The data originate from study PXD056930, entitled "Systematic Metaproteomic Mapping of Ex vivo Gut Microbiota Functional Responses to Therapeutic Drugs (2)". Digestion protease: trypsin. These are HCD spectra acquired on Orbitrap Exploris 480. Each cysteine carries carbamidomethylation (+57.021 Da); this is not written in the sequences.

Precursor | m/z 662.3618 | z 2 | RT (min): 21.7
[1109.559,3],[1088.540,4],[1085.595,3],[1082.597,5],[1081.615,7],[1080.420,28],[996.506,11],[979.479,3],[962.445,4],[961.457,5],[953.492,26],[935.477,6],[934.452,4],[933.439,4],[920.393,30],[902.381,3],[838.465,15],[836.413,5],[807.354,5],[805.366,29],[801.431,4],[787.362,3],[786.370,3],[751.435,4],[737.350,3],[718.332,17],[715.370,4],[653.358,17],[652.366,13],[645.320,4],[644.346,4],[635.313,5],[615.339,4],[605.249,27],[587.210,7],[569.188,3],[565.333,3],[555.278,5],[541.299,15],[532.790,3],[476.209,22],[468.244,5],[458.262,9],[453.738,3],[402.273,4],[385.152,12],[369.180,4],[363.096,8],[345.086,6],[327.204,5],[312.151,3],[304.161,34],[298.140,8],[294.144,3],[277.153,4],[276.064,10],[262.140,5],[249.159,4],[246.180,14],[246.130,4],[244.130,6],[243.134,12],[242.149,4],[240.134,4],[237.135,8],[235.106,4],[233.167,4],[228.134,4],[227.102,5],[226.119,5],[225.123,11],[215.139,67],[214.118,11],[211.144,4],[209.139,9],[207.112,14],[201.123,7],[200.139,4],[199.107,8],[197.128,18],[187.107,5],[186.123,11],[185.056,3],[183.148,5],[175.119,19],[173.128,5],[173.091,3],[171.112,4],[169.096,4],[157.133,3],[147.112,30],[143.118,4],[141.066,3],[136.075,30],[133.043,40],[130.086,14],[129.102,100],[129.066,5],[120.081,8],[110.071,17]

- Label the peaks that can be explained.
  {"147.112": "y1 +K", "246.180": "y2 +V", "402.273": "y4 +GV", "565.333": "y5 +Y", "652.366": "y6 +S", "751.435": "y7 +V", "838.465": "y8 +S", "953.492": "y9 +D", "541.299": "y10²⁺ +K", "243.134": "b2 +EI", "979.479": "b9", "129.102": "y1-H2O", "130.086": "y1-NH3", "935.477": "y9-H2O", "532.790": "y10-NH3²⁺", "225.123": "b2-H2O", "468.244": "b4-H2O", "555.278": "b5-H2O", "961.457": "b9-H2O", "962.445": "b9-NH3", "215.139": "a2", "653.358": "p-H2O²⁺", "136.075": "immonium Y"}

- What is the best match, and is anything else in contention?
  * EIKDSVSYGVVK: very strong

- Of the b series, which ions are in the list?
  b2 and b9.

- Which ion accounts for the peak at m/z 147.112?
  The identity of the m/z 147.112 peak is y1: the last residue (K), charge 1+.

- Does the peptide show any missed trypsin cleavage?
  Yes, 1; the enzyme did not cut after K3.